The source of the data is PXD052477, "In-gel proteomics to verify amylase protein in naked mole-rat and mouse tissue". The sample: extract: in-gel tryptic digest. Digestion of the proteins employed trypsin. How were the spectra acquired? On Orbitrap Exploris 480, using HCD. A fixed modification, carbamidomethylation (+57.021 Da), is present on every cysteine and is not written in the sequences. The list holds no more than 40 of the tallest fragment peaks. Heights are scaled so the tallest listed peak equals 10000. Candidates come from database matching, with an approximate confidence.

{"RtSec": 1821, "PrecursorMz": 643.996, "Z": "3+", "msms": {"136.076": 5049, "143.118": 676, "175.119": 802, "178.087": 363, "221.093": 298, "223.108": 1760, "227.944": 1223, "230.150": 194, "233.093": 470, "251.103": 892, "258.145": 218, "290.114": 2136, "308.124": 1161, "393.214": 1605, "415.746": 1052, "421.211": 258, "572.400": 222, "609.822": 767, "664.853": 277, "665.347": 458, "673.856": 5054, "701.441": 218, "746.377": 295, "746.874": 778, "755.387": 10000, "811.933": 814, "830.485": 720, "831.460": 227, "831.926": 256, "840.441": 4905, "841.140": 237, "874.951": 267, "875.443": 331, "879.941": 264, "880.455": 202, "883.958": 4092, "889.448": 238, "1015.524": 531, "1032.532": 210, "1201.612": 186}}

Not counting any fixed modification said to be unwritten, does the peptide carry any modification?
No modifications to list.

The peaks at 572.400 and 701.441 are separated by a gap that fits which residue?
For a gap of 129.041, the match is glutamate (E), with residue mass 129.043.

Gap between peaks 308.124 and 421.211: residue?
Gap 113.087: leucine or isoleucine (L/I), residue mass 113.084.

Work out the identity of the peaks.
mz,ion
136.076,Y immonium
175.119,y1
221.093,int YG
223.108,a2
233.093,b2-H2O
251.103,b2
258.145,int SGI
290.114,b3-H2O
308.124,b3
393.214,a4
415.746,y6^2+
421.211,b4
572.400,y4
609.822,y10^2+
664.853,y12-H2O^2+
665.347,y12-NH3^2+
673.856,y12^2+
701.441,y5
746.377,y13-H2O^2+
746.874,y13-NH3^2+
755.387,y13^2+
811.933,y14^2+
830.485,y6
831.926,y15-NH3^2+
840.441,y15^2+
874.951,y16-H2O^2+
875.443,y16-NH3^2+
883.958,y16^2+
1015.524,y8-NH3
1201.612,y10-NH3

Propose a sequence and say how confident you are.
  YSGIYGASVSDEELKRR (confidence 99%)

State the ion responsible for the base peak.
For m/z 755.387, the assignment is y13^2+: the last 13 residues (YGASVSDEELKRR), charge 2+.